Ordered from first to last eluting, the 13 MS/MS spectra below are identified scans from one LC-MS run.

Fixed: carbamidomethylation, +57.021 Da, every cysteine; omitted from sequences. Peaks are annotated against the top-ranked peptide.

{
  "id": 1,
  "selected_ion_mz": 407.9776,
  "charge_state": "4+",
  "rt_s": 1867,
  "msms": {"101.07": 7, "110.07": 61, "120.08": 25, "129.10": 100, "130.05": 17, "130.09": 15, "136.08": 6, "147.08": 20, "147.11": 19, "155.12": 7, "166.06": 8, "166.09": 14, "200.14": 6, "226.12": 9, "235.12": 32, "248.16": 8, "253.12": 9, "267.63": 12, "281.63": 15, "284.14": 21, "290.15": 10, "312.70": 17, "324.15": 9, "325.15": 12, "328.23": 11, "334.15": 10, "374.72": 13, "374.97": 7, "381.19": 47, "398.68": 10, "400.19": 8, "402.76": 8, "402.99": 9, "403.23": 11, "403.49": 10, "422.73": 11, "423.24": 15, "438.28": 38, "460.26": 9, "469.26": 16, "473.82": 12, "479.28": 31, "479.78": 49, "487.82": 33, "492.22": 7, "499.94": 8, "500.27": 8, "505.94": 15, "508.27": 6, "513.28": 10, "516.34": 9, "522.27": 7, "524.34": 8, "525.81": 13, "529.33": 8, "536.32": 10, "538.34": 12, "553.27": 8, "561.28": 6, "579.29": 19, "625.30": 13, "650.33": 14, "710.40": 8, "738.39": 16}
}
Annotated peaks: 147.08 is y1; 284.14 is y2; 381.19 is y3; 579.29 is y5; 290.15 is y5²⁺; 650.33 is y6; 505.94 is y13³⁺; 513.28 is b4; 738.39 is b6; 525.81 is b9²⁺; 130.05 is y1-NH3; 561.28 is y5-H2O; 200.14 is a2; 710.40 is a6; 400.19 is int. NRE; 101.07 is imm(Q); 110.07 is imm(H)
Assignment: LNREPQLKAPTPHQ (prob. 99%)
Source protein: Gamma-aminobutyric acid receptor subunit alpha-1 (GABRA1, P14867); Neutral mass: 1627.881 Da

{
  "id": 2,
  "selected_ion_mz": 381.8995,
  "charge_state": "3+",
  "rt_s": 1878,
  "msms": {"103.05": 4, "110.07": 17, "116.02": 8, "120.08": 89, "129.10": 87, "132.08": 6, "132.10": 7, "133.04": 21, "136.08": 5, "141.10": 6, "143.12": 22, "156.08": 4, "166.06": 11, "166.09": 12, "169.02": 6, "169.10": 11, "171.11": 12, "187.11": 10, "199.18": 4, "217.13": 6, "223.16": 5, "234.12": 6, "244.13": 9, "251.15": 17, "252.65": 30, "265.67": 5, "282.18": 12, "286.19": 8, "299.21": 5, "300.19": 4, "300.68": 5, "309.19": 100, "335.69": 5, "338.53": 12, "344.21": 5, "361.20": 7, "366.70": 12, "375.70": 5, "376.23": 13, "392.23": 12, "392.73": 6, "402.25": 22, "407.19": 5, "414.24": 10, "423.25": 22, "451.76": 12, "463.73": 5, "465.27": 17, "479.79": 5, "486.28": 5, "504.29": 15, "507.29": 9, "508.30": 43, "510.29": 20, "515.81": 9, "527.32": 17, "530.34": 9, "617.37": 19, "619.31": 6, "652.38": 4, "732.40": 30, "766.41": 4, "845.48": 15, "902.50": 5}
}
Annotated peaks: 132.10 is y1; 402.25 is y3; 530.34 is y4; 265.67 is y4²⁺; 617.37 is y5; 309.19 is y5²⁺; 732.40 is y6; 366.70 is y6²⁺; 845.48 is y7; 423.25 is y7²⁺; 479.79 is y8²⁺; 508.30 is y9²⁺; 299.21 is b3; 527.32 is b5; 300.19 is y5-H2O²⁺; 300.68 is y5-NH3²⁺; 414.24 is y7-H2O²⁺; 169.10 is b2-NH3; 282.18 is b3-NH3; 141.10 is b3-H2O²⁺; 510.29 is b5-NH3; 376.23 is parent-NH3³⁺; 143.12 is int. GL-CO; 171.11 is int. GL; 486.28 is int. SKRN
Assignment: KGLLDSKRNL (prob. 99%)
Source protein: Rho GTPase-activating protein 35 (ARHGAP35, Q9NRY4); Neutral mass: 1142.677 Da

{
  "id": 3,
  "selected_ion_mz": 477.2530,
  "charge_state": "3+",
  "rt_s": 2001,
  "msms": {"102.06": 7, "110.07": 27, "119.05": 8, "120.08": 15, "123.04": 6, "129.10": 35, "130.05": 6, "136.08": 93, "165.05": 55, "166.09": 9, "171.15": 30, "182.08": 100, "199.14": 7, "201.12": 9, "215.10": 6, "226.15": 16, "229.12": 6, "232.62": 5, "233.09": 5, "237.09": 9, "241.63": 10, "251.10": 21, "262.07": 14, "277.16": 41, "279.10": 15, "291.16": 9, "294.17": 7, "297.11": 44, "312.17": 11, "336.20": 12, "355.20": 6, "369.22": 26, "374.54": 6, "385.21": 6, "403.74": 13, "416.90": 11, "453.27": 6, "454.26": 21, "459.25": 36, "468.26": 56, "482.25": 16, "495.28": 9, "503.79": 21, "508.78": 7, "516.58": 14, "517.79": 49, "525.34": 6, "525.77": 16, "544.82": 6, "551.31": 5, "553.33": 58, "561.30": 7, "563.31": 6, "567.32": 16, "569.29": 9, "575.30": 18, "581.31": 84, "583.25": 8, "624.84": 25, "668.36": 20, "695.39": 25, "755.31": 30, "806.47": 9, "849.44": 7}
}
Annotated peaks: 182.08 is y1; 297.11 is y2; 849.44 is y7; 294.17 is b2; 482.25 is b4; 241.63 is b4²⁺; 581.31 is b5; 291.16 is b5²⁺; 806.47 is b7; 403.74 is b7²⁺; 468.26 is b8²⁺; 517.79 is b9²⁺; 567.32 is b10²⁺; 624.84 is b11²⁺; 279.10 is y2-H2O; 232.62 is b4-H2O²⁺; 563.31 is b5-H2O; 459.25 is b8-H2O²⁺; 508.78 is b9-H2O²⁺; 171.15 is int. VV-CO; 199.14 is int. VV; 201.12 is int. EV-CO; 215.10 is int. VD; 226.15 is int. PK; 229.12 is int. EV; 355.20 is int. PKE; 385.21 is int. TSVP; 454.26 is int. VPKE; 668.36 is int. PKEVVD; 102.06 is imm(E); 110.07 is imm(H); 136.08 is imm(Y)
Assignment: HRTSVPKEVVDY (prob. 99%)
Source protein: Trifunctional enzyme subunit beta, mitochondrial (HADHB, P55084); Neutral mass: 1428.737 Da

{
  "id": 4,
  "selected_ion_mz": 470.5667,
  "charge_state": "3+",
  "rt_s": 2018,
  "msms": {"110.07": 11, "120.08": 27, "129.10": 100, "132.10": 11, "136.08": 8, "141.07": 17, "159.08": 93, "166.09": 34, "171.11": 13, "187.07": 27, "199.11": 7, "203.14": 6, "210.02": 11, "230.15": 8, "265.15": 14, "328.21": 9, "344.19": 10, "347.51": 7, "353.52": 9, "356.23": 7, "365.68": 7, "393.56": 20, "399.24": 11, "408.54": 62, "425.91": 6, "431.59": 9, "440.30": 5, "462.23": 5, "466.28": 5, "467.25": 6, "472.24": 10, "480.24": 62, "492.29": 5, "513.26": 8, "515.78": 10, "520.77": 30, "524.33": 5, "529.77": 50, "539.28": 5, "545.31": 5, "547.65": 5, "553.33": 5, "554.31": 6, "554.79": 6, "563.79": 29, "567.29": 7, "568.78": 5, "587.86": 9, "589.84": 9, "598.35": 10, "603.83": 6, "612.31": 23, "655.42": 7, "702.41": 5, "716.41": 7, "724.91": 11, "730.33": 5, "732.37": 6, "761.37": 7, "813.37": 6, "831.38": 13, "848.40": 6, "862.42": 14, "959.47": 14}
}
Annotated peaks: 166.09 is y1; 265.15 is y2; 513.26 is y9²⁺; 563.79 is y10²⁺; 612.31 is y11²⁺; 408.54 is y11³⁺; 187.07 is b2; 159.08 is a2; 120.08 is imm(F)
Assignment: DAPTCRGGTTKVF (prob. 90%)
Source protein: Synaptophysin (SYP, P08247); Neutral mass: 1408.678 Da

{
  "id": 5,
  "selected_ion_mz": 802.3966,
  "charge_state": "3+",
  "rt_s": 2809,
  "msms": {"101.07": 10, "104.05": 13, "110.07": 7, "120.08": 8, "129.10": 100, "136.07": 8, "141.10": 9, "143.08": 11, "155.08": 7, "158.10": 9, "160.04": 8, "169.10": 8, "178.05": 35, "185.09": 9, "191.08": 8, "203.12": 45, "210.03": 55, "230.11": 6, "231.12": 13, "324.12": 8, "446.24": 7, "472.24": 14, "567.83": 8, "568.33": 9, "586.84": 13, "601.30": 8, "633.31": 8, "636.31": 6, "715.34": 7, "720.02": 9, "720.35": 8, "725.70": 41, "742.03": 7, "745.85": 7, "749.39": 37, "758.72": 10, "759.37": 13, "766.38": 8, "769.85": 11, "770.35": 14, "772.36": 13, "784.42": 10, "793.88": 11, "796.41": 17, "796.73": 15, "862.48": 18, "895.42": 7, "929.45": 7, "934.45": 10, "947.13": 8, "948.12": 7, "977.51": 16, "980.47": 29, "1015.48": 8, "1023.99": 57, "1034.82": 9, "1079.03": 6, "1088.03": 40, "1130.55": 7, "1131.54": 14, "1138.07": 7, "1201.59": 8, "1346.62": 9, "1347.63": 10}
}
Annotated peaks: 749.39 is y6; 862.48 is y7; 977.51 is y8; 1201.59 is y10; 601.30 is y10²⁺; 766.38 is y13²⁺; 895.42 is y15²⁺; 980.47 is y17²⁺; 1023.99 is y18²⁺; 1088.03 is y19²⁺; 725.70 is y19³⁺; 758.72 is y20³⁺; 231.12 is b2; 446.24 is b4; 772.36 is b14²⁺; 1015.48 is y18-NH3²⁺; 1079.03 is y19-H2O²⁺; 203.12 is a2; 796.41 is parent-H2O³⁺; 796.73 is parent-NH3³⁺; 101.07 is imm(Q); 104.05 is imm(M); 110.07 is imm(H); 136.07 is imm(Y)
Assignment: MVKSGLEEKSDSHDIPRVSQY (prob. 90%)
Source protein: Heme A synthase COX15 (COX15, Q7KZN9); Neutral mass: 2404.168 Da

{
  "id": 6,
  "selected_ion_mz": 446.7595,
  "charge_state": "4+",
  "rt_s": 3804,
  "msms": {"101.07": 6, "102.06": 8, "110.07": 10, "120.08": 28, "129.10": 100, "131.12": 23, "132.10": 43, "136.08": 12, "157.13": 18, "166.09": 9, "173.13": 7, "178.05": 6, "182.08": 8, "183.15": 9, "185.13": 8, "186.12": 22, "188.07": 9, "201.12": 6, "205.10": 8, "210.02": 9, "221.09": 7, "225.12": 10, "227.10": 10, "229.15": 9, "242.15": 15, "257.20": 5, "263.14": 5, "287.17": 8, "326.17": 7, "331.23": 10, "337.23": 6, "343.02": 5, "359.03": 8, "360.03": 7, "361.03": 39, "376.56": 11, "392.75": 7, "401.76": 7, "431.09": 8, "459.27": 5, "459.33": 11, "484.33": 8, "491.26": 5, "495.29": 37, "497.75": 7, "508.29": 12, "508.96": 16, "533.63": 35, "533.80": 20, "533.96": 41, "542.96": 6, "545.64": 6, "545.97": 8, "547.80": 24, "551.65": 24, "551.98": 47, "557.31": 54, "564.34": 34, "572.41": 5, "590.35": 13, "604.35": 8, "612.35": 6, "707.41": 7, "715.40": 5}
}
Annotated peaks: 132.10 is y1; 331.23 is y3; 459.33 is y4; 572.41 is y5; 337.23 is y6²⁺; 401.76 is y7²⁺; 459.27 is y8²⁺; 564.34 is y10²⁺; 376.56 is y10³⁺; 707.41 is y13²⁺; 242.15 is b2; 551.65 is b15³⁺; 185.13 is y2-H2O; 392.75 is y7-H2O²⁺; 225.12 is b2-NH3; 101.07 is imm(Q); 102.06 is imm(E)
Assignment: LQETGKPLDETLKKAL (prob. 99%)
Source protein: Annexin A1 (ANXA1, P04083); Neutral mass: 1783.009 Da

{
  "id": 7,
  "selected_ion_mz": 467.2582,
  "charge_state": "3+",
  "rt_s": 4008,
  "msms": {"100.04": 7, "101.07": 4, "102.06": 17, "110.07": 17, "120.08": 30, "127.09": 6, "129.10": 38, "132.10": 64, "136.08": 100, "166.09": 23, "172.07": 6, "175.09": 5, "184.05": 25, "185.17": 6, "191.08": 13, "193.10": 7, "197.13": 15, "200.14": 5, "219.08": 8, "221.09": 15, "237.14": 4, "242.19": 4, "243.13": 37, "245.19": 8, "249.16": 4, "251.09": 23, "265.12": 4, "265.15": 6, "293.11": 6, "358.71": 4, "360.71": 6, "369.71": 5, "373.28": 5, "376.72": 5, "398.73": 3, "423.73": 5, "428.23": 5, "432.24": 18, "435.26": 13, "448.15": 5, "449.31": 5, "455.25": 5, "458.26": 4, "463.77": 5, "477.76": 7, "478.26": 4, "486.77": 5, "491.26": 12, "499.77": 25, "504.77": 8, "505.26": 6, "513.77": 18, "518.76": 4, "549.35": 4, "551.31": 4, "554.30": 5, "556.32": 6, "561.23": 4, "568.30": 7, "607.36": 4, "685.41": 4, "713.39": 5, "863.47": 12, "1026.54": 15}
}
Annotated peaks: 132.10 is y1; 200.14 is b2; 549.35 is b5; 863.47 is b8; 432.24 is b8²⁺; 1026.54 is b9; 513.77 is b9²⁺; 243.13 is y2-H2O; 423.73 is b8-NH3²⁺; 505.26 is b9-NH3²⁺; 101.07 is imm(Q); 102.06 is imm(E); 110.07 is imm(H); 136.08 is imm(Y)
Assignment: AKVLHGEQYLEL (prob. 90%)
Source protein: Peroxisomal multifunctional enzyme type 2 (HSD17B4, P51659); Neutral mass: 1398.753 Da

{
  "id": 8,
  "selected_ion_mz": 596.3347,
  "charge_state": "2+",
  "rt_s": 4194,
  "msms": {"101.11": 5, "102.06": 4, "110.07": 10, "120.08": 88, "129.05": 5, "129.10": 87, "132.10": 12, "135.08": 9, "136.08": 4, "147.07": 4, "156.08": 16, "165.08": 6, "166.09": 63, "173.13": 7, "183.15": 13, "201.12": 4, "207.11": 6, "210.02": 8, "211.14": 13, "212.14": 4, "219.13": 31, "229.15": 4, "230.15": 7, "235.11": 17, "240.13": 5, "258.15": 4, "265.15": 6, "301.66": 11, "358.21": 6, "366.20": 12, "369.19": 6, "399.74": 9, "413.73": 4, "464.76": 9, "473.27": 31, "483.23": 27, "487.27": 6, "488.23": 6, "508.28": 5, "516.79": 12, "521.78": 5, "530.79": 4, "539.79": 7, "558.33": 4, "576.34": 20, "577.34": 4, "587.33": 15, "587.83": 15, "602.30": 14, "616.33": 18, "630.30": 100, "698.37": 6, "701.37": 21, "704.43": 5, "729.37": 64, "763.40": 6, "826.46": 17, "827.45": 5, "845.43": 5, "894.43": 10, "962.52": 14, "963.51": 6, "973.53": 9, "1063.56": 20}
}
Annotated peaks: 132.10 is y1; 219.13 is y2; 366.20 is y3; 576.34 is y5; 704.43 is y6; 962.52 is y8; 1063.56 is y9; 230.15 is b2; 488.23 is b4; 616.33 is b5; 826.46 is b7; 413.73 is b7²⁺; 973.53 is b8; 487.27 is b8²⁺; 530.79 is b9²⁺; 201.12 is y2-H2O; 558.33 is y5-H2O; 212.14 is b2-H2O; 521.78 is b9-H2O²⁺; 101.11 is a1; 587.33 is parent-H2O²⁺; 587.83 is parent-NH3²⁺; 358.21 is int. PIF; 102.06 is imm(E); 120.08 is imm(F)
Assignment: KTEEKPIFSL (prob. 99%)
Source protein: ATP synthase F(1) complex subunit gamma, mitochondrial (ATP5F1C, P36542); Neutral mass: 1190.655 Da

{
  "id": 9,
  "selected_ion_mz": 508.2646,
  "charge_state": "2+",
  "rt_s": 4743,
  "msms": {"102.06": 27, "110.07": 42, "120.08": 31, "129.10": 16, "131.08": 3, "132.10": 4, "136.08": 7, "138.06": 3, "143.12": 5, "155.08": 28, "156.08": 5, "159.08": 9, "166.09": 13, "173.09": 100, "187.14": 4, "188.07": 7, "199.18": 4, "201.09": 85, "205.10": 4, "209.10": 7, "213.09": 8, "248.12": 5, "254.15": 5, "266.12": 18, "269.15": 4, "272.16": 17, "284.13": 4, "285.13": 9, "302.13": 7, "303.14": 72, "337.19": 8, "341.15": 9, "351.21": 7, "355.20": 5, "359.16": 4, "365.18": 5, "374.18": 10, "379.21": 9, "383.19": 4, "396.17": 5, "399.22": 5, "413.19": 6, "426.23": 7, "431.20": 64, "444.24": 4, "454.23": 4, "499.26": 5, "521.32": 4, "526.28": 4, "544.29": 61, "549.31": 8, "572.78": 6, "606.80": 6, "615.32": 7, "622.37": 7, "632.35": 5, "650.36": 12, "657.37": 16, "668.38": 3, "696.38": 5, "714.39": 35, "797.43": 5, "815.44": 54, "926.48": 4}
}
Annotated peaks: 166.09 is y1; 303.14 is y2; 374.18 is y3; 431.20 is y4; 544.29 is y5; 657.37 is y6; 714.39 is y7; 815.44 is y8; 201.09 is b2; 302.13 is b3; 359.16 is b4; 285.13 is y2-H2O; 413.19 is y4-H2O; 797.43 is y8-H2O; 399.22 is y8-H2O²⁺; 926.48 is y9-H2O; 284.13 is b3-H2O; 341.15 is b4-H2O; 454.23 is b5-H2O; 173.09 is a2; 499.26 is parent-H2O²⁺; 131.08 is int. TG-CO; 159.08 is int. TG; 209.10 is int. AH; 254.15 is int. TGL-H2O; 266.12 is int. GAH; 272.16 is int. TGL; 379.21 is int. LGAH; 102.06 is imm(E); 110.07 is imm(H); 120.08 is imm(F)
Assignment: AETGLLGAHF (prob. 99%)
Source protein: Cytochrome b-c1 complex subunit 1, mitochondrial (UQCRC1, P31930); Neutral mass: 1014.515 Da

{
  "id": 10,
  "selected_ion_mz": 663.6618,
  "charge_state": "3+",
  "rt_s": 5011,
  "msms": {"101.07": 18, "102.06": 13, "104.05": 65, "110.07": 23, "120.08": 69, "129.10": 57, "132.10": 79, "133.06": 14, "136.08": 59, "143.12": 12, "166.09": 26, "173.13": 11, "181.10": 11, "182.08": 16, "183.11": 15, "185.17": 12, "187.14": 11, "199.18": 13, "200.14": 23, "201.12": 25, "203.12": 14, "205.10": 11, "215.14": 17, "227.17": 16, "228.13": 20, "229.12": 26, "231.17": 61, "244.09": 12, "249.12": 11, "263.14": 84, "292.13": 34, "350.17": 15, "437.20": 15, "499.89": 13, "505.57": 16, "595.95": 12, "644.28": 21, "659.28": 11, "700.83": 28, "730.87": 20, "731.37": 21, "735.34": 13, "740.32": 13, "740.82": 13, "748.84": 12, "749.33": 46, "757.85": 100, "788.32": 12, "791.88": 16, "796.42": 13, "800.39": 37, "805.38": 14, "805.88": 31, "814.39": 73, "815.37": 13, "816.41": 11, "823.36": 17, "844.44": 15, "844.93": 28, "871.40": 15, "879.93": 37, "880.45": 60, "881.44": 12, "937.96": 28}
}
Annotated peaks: 132.10 is y1; 231.17 is y2; 292.13 is b2; 659.28 is b5; 788.32 is b6; 644.28 is b10²⁺; 700.83 is b11²⁺; 757.85 is b12²⁺; 814.39 is b13²⁺; 748.84 is b12-H2O²⁺; 749.33 is b12-NH3²⁺; 805.38 is b13-H2O²⁺; 805.88 is b13-NH3²⁺; 871.40 is b14-NH3²⁺; 200.14 is int. LN-CO; 201.12 is int. DL-CO; 228.13 is int. LN; 229.12 is int. DL; 244.09 is int. QD; 101.07 is imm(Q); 102.06 is imm(E); 104.05 is imm(M); 110.07 is imm(H); 136.08 is imm(Y)
Assignment: YQETHEKQQDLNIMVL (prob. 99%)
Source protein: Microtubule-associated protein 1B (MAP1B, P46821); Neutral mass: 1987.964 Da

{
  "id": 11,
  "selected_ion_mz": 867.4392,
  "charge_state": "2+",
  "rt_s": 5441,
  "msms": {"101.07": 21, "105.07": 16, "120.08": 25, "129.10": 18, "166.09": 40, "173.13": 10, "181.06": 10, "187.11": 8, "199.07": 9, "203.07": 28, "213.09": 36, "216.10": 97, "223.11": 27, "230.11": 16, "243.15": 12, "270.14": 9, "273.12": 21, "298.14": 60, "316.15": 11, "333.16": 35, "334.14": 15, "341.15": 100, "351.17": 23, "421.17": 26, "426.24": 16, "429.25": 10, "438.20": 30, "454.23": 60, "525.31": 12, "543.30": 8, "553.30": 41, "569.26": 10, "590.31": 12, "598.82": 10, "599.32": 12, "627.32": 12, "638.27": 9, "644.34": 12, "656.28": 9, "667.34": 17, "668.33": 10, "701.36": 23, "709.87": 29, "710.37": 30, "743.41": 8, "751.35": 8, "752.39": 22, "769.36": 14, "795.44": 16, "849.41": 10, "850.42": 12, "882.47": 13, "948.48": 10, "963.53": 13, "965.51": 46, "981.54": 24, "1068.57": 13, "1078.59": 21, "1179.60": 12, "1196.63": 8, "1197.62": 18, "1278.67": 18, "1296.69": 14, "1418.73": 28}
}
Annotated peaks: 166.09 is y1; 223.11 is y2; 351.17 is y3; 438.20 is y4; 752.39 is y7; 965.51 is y9; 1078.59 is y10; 1418.73 is y13; 709.87 is y13²⁺; 203.07 is b2; 316.15 is b3; 656.28 is b6; 1197.62 is b11; 1296.69 is b12; 333.16 is y3-H2O; 334.14 is y3-NH3; 421.17 is y4-NH3; 849.41 is y8-NH3; 948.48 is y9-NH3; 701.36 is y13-NH3²⁺; 298.14 is b3-H2O; 638.27 is b6-H2O; 1179.60 is b11-H2O; 590.31 is b11-H2O²⁺; 1278.67 is b12-H2O; 187.11 is int. SV; 213.09 is int. PD; 216.10 is int. SQ; 243.15 is int. NK; 273.12 is int. SQG; 341.15 is int. PDQ; 429.25 is int. VNKS; 454.23 is int. LPDQ; 553.30 is int. PDQLV; 667.34 is int. PDQLVN; 101.07 is imm(Q); 120.08 is imm(F); 710.37 is y13²⁺+i
Assignment: DSLPDQLVNKSVSQGF (prob. 99%)
Source protein: Septin-6 (SEPTIN6, Q14141); Neutral mass: 1732.864 Da

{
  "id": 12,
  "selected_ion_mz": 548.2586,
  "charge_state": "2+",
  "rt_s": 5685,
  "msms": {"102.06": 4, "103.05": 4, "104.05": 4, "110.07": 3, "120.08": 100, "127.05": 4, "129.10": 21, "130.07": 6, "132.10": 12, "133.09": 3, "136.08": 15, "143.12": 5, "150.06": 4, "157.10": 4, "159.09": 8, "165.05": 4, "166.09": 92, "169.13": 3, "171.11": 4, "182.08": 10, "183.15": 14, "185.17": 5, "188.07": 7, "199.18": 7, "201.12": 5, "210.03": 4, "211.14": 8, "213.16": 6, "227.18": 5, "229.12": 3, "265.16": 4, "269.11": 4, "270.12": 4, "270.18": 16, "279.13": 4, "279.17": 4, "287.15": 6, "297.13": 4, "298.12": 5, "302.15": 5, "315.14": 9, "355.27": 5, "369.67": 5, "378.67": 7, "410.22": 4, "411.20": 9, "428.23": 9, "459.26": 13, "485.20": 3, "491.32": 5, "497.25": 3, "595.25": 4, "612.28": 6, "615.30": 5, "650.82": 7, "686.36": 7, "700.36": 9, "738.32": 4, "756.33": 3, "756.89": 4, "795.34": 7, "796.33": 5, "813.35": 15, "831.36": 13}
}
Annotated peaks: 166.09 is y1; 265.16 is y2; 315.14 is b2; 428.23 is b3; 831.36 is b8; 297.13 is b2-H2O; 298.12 is b2-NH3; 410.22 is b3-H2O; 411.20 is b3-NH3; 497.25 is b4-H2O; 612.28 is b5-H2O; 756.33 is b7-H2O; 813.35 is b8-H2O; 287.15 is a2; 129.10 is int. GV-CO; 157.10 is int. GV; 201.12 is int. LS; 120.08 is imm(F); 159.09 is imm(W)
Assignment: QWLSDGSGVF (prob. 90%)
Source protein: Heat shock protein 75 kDa, mitochondrial (TRAP1, Q12931); Neutral mass: 1094.503 Da

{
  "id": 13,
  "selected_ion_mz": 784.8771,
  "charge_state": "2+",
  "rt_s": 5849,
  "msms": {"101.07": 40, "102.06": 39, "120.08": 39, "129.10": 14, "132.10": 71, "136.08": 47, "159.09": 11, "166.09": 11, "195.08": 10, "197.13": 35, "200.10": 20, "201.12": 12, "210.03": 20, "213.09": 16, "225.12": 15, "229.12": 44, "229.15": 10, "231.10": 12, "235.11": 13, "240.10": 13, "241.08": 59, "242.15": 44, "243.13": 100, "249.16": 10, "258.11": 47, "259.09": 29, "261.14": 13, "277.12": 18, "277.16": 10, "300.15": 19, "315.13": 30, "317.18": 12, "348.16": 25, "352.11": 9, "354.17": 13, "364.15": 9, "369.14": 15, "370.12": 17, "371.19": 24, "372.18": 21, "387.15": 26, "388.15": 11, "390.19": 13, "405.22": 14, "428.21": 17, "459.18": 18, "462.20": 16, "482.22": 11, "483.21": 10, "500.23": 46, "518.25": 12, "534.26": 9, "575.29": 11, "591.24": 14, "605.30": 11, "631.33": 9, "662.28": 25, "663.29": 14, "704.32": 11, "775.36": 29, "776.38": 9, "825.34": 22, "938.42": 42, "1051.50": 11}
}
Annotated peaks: 132.10 is y1; 261.14 is y2; 390.19 is y3; 518.25 is y4; 631.33 is y5; 229.12 is b2; 300.15 is b3; 428.21 is b4; 575.29 is b5; 704.32 is b6; 775.36 is b7; 938.42 is b8; 1051.50 is b9; 243.13 is y2-H2O; 372.18 is y3-H2O; 500.23 is y4-H2O; 201.12 is a2; 200.10 is int. AQ; 231.10 is int. EE-CO; 235.11 is int. AY; 240.10 is int. QE-H2O; 241.08 is int. EE-H2O; 242.15 is int. LQ; 249.16 is int. YL-CO; 258.11 is int. QE; 259.09 is int. EE; 277.12 is int. FE; 277.16 is int. YL; 315.13 is int. DAQ; 348.16 is int. FEA; 364.15 is int. EAY; 369.14 is int. QEE-H2O; 371.19 is int. LQE; 387.15 is int. QEE; 462.20 is int. DAQF; 101.07 is imm(Q); 102.06 is imm(E); 120.08 is imm(F); 136.08 is imm(Y)
Assignment: IDAQFEAYLQEEL (prob. 99%)
Neutral mass: 1567.740 Da

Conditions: Organism: Homo sapiens. The sample: material: prefrontal cortex, sarkosyl-insoluble filament extract; clinical group: FTLD-TDP type C; extract: sarkosyl-insoluble, chymotrypsin digest; fraction: 3. Digestion enzyme: chymotrypsin. Instrument and fragmentation method: Q Exactive Plus, HCD.